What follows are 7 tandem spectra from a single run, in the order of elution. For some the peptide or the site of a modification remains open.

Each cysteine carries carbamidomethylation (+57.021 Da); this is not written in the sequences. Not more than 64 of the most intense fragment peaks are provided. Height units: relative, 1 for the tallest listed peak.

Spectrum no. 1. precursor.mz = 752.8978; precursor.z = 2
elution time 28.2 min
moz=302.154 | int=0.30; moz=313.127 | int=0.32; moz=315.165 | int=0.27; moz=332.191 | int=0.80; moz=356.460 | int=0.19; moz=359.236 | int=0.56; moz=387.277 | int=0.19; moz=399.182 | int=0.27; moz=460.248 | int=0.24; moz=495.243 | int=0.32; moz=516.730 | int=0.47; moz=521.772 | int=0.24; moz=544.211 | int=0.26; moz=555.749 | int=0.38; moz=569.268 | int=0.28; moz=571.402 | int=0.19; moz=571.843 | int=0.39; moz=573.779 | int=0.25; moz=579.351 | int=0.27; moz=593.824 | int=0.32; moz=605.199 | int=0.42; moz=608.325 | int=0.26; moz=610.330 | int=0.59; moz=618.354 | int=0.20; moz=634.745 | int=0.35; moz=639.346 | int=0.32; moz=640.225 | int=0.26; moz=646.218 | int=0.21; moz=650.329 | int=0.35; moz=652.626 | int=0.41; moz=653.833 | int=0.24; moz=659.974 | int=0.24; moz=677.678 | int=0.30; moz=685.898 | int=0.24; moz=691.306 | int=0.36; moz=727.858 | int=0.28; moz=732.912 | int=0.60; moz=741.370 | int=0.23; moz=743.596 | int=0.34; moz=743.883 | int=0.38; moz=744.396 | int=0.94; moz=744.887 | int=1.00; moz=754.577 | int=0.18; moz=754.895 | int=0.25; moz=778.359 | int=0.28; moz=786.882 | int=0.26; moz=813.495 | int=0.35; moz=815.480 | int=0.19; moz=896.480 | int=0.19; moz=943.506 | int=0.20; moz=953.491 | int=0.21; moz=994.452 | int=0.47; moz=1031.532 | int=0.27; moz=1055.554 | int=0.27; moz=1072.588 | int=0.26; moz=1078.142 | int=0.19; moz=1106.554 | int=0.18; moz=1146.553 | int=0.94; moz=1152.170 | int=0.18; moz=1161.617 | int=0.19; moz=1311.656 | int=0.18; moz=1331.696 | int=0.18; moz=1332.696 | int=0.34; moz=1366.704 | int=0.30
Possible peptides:
#1 NRYQELINDIAR, probability 90%
Chemical formula: C64H105N21O21
Intensity explained: 18%
Backbone bonds with an ion: 4 of 11
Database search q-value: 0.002
Residues whose order the peaks leave open: N1-Q4, L6-N8, I10-R12
Peak identities:
| m/z | ion |
|---|---|
| 359.24 | y_3 |
| 573.78 | b_9++ |
| 691.31 | b_5 |
| 743.88 | parent-H2O++ |
| 744.40 | parent-NH3++ |
| 943.51 | y_8 |
| 1031.53 | b_8 |
| 1146.55 | b_9 |

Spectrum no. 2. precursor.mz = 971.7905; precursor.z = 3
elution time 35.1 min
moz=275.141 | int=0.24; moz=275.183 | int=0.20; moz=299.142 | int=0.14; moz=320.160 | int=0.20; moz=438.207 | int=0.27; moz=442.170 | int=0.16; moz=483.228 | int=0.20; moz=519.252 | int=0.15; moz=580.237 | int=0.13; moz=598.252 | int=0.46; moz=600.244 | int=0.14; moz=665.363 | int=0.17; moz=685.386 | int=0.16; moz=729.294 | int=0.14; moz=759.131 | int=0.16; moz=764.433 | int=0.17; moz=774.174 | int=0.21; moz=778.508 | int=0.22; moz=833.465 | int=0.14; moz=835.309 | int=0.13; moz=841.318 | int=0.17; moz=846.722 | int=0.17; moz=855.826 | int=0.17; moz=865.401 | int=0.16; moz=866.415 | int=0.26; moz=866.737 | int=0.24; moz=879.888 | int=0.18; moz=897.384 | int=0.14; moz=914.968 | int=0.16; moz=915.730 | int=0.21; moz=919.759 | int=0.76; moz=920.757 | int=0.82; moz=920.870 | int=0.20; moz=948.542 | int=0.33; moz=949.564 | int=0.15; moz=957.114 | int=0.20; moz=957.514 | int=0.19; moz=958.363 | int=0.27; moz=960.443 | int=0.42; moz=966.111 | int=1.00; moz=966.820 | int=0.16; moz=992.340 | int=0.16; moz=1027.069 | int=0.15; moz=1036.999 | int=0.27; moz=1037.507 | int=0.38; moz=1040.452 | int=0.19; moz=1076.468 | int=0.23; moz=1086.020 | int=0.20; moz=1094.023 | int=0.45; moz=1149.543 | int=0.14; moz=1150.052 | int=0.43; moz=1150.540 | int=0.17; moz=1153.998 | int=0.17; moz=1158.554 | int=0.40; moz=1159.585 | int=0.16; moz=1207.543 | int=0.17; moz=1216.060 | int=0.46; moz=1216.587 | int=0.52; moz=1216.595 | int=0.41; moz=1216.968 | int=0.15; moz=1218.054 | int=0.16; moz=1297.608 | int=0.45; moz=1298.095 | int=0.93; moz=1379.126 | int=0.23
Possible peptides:
#1 GVYYDENCNSDNLNHAVLAVGYGIQK, probability 90%
Chemical formula: C126H189N35O43S
Intensity explained: 42%
Backbone bonds with an ion: 10 of 25
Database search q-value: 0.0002
Residues whose order the peaks leave open: G1-V2, C8-L13, N14-V17, L18-A19, G21-K26
Peak identities:
| m/z | ion |
|---|---|
| 320.16 | b_3 |
| 483.23 | b_4 |
| 580.24 | b_5-H2O |
| 598.25 | b_5 |
| 665.36 | y_6 |
| 685.39 | y_13++ |
| 764.43 | y_7 |
| 865.40 | y_23+++ |
| 919.76 | y_24+++ |
| 948.54 | y_9 |
| 966.11 | parent-NH3+++ |
| 1037.00 | y_19++ |
| 1037.51 | y_19++ 13C |
| 1094.02 | y_20++ |
| 1149.54 | y_21-H2O++ |
| 1150.05 | y_21-NH3++ |
| 1158.55 | y_21++ |
| 1207.54 | y_22-NH3++ |
| 1216.06 | y_22++ |
| 1297.61 | y_23++ |
| 1379.13 | y_24++ |

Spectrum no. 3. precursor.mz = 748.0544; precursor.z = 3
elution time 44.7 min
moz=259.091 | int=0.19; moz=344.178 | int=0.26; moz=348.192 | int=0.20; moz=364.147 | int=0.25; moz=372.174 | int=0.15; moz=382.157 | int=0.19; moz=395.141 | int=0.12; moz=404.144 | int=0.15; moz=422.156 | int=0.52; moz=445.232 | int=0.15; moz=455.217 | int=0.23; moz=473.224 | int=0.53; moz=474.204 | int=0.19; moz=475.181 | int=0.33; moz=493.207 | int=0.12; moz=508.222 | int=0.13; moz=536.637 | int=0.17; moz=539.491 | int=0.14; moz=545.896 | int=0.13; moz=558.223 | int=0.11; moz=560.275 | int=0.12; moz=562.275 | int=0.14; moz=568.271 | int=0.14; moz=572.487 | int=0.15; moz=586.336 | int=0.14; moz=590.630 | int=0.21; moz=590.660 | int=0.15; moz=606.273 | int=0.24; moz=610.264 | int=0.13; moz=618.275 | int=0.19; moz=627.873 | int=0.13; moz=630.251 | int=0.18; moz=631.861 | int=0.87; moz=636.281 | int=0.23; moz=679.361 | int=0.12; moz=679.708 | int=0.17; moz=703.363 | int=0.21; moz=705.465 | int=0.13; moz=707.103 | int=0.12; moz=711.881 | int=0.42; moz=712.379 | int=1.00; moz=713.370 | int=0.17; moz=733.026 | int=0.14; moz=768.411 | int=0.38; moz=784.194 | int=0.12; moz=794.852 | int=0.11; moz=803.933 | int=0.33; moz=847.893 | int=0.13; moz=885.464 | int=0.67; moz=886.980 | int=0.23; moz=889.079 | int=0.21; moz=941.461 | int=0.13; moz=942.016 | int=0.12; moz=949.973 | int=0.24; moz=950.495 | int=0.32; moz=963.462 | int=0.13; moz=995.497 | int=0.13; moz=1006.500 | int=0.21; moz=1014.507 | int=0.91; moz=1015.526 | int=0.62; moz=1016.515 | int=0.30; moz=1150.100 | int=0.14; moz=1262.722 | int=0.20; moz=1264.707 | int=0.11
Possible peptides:
#1 TIEEYAICPDLHVDLGVLGK, probability 90%
Chemical formula: C100H160N24O32S
Intensity explained: 48%
Backbone bonds with an ion: 8 of 19
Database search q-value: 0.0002
Residues whose order the peaks leave open: T1-I2, P9-V17, L18-K20
Peak identities:
| m/z | ion |
|---|---|
| 344.18 | b_3 |
| 348.19 | internal YAI |
| 364.15 | internal EYA |
| 372.17 | internal IEE |
| 404.14 | internal EEY-H2O |
| 422.16 | internal EEY |
| 445.23 | a_4 |
| 455.22 | b_4-H2O |
| 473.22 | b_4 |
| 508.22 | internal YAIC |
| 618.28 | b_5-H2O |
| 631.86 | y_12++ |
| 636.28 | b_5 |
| 703.36 | y_13-NH3++ |
| 711.88 | y_13++ |
| 768.41 | y_14++ |
| 803.93 | y_15++ |
| 885.46 | y_16++ |
| 941.46 | y_17-NH3++ |
| 949.97 | y_17++ |
| 963.46 | b_17++ |
| 1014.51 | y_18++ |
| 1262.72 | y_12 |

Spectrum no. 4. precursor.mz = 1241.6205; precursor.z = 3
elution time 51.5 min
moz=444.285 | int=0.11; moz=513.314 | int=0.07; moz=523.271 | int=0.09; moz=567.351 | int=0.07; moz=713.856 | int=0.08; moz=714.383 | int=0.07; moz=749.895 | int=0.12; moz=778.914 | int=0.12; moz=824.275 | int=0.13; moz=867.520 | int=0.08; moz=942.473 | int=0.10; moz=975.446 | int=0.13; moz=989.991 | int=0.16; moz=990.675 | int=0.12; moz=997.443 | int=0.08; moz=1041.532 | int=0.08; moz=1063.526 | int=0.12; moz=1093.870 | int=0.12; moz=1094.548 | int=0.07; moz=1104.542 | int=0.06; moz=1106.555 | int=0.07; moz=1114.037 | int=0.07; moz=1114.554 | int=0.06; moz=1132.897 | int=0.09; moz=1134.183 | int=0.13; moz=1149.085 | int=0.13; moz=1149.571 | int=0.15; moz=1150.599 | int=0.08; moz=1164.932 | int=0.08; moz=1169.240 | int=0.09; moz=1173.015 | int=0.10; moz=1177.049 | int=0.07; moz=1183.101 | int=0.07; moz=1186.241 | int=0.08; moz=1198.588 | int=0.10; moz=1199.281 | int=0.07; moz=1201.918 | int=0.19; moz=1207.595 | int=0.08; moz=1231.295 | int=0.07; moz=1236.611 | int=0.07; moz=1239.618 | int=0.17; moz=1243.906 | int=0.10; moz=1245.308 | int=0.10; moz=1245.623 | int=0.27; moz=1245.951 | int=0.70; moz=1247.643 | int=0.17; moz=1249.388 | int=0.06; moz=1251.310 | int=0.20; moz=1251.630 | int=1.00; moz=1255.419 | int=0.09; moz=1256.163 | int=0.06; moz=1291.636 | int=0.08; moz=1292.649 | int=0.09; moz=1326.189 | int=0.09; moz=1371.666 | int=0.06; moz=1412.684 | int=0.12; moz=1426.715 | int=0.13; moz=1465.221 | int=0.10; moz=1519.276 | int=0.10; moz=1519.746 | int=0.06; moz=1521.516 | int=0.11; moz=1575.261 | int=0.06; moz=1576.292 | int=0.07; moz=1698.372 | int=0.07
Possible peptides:
#1 GIFGFTDSDCIGKISFPAIQAAPSFSNSFPQIFR, probability 60%
#2 another sequence or form, probability 40%
Peak identities:
| m/z | ion |
|---|---|
| 713.86 | y_12++ |
| 1104.54 | b_21-H2O++ |
| 1106.56 | y_20++ |
| 1149.09 | b_22++ |
| 1426.72 | y_12 |

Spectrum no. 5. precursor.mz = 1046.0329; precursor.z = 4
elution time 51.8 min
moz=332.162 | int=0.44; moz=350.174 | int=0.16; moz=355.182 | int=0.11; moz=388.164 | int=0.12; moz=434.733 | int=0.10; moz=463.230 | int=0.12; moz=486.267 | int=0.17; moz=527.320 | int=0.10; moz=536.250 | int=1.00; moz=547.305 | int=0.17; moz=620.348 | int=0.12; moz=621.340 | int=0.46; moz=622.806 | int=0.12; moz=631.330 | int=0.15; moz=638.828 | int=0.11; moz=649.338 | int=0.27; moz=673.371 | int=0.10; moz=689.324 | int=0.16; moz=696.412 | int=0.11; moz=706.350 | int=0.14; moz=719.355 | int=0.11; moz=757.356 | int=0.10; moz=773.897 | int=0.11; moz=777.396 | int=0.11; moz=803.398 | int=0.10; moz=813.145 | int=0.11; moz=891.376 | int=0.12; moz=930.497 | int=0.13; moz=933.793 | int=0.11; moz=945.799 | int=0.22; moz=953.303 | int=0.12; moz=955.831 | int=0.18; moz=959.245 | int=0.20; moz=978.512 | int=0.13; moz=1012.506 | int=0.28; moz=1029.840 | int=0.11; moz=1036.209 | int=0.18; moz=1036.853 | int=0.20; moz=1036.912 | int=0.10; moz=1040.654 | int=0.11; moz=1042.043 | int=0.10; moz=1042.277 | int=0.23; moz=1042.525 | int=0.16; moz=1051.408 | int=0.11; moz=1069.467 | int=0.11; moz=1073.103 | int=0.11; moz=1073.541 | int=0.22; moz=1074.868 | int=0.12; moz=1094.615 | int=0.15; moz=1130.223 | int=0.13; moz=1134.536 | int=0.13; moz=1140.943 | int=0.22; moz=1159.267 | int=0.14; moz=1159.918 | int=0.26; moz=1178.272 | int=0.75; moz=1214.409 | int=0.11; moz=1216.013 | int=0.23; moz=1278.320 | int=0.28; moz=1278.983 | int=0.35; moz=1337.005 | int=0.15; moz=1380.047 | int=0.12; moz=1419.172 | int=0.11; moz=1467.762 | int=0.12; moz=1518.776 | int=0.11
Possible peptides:
#1 YSVWIGGSILASLSTFQQMWISKPEYDEAGPSIVHRK, probability 60%
#2 another sequence or form, probability 40%
Peak identities:
| m/z | ion |
|---|---|
| 332.16 | b_3-H2O |
| 350.17 | b_3 |
| 388.16 | internal QQM |
| 536.25 | b_4 |
| 547.31 | y_10++ |
| 621.34 | a_5 |
| 631.33 | b_5-H2O |
| 649.34 | b_5 |
| 706.35 | b_6 |
| 1073.54 | y_28+++ |
| 1159.27 | y_31+++ |
| 1178.27 | y_32+++ |

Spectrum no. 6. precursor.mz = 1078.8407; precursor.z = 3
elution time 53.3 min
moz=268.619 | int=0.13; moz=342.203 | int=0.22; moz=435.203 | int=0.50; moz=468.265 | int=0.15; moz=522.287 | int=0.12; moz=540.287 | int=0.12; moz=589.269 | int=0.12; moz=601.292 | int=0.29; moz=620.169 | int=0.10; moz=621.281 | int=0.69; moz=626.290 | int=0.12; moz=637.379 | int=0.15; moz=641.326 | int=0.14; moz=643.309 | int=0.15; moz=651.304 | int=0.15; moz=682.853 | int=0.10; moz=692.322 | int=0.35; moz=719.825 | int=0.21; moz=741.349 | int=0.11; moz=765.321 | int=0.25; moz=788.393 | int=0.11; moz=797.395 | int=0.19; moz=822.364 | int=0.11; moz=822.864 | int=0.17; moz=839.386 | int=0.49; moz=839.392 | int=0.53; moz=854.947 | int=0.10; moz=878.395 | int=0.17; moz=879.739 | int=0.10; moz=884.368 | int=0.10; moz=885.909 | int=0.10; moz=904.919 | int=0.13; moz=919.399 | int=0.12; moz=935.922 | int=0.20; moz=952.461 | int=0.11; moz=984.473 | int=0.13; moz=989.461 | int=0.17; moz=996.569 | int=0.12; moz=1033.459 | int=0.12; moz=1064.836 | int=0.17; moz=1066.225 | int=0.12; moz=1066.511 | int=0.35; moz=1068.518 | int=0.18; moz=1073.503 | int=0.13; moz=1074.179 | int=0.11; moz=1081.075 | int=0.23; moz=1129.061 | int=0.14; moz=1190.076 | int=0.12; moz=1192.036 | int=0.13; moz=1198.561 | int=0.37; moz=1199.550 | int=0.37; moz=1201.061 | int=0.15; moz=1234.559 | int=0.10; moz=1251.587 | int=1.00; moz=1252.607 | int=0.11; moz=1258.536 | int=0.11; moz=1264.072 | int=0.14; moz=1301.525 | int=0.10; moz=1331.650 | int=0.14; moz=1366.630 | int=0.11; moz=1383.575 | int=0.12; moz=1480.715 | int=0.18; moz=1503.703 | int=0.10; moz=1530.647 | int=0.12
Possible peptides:
#1 VLSWDSFNTGDCFILDLGQNIFAWCGAK, probability 90%
Chemical formula: C147H212N36O43S2
Intensity explained: 42%
Backbone bonds with an ion: 9 of 27
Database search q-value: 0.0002
Residues whose order the peaks leave open: V1-D5, S6-D16, G18-Q19, C25-K28
Peak identities:
| m/z | ion |
|---|---|
| 342.20 | internal ILD |
| 435.20 | y_4 |
| 468.27 | b_4-H2O |
| 589.27 | y_10-NH3++ |
| 601.29 | b_5 |
| 621.28 | y_5 |
| 626.29 | y_11++ |
| 682.85 | y_12++ |
| 692.32 | y_6 |
| 788.39 | y_14-NH3++ |
| 822.36 | y_7-NH3 |
| 839.39 | y_7 |
| 952.46 | y_8 |
| 1033.46 | b_9-NH3 |
| 1066.51 | y_9 |
| 1192.04 | y_21-NH3++ |
| 1234.56 | y_11-NH3 |
| 1251.59 | y_11 |
| 1366.63 | y_24-NH3++ |

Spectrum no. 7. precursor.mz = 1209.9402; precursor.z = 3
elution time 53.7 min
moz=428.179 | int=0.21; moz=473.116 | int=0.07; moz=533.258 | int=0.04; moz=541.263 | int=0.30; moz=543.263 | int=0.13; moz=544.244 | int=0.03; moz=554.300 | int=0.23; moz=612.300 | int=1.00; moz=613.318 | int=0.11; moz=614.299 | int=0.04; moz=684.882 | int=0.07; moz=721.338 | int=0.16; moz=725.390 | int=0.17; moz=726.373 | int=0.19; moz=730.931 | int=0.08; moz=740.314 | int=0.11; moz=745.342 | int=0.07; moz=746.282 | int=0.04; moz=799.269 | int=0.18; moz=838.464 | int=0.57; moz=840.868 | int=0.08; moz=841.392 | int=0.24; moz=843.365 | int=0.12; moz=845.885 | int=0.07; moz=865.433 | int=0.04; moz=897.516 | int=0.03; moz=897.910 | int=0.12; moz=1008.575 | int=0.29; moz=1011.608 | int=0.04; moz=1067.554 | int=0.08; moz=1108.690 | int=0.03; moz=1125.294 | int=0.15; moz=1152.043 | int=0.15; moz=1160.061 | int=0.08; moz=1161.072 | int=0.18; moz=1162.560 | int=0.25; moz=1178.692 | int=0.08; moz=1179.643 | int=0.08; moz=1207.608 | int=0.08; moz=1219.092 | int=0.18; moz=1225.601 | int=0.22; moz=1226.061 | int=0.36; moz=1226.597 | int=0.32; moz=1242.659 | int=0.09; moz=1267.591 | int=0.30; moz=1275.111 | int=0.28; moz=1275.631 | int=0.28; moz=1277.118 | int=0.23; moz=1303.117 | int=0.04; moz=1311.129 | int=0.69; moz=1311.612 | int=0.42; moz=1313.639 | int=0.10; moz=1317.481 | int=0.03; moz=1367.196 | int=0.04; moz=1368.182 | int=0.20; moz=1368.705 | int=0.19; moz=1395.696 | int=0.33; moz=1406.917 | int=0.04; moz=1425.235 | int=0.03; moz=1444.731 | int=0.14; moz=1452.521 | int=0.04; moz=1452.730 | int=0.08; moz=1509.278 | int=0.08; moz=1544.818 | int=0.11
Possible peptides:
#1 [Acetyl]-AQADIALIGLAVMGQNLILNMNDHGFVVCAFNR, probability 90%
Chemical formula: C159H255N45O46S3
Intensity explained: 34%
Backbone bonds with an ion: 12 of 32
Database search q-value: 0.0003
Residues whose order the peaks leave open: A1-D4, G14-L19, N20-F26, V27-R33
Peak identities:
| m/z | ion |
|---|---|
| 428.18 | b_4 |
| 541.26 | b_5 |
| 612.30 | b_6 |
| 725.39 | b_7 |
| 838.46 | b_8 |
| 840.87 | y_14++ |
| 865.43 | y_7 |
| 1008.58 | b_10 |
| 1160.06 | y_20++ |
| 1178.69 | b_12 |
| 1225.60 | y_21++ |
| 1275.11 | y_22++ |
| 1367.20 | y_24++ |
| 1395.70 | y_25++ |

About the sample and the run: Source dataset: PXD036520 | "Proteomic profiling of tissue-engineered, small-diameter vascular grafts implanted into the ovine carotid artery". Species of origin: Ovis aries. Proteomic profiling of biodegradable small-diameter tissue-engineered vascular grafts explanted from the sheep carotid artery after long-term implantation, to find molecular signatures of graft remodelling or failure. Grafts are compared with intact contralateral carotid arteries from the same animals. Proteolysis: trypsin. Instrument: timsTOF Pro.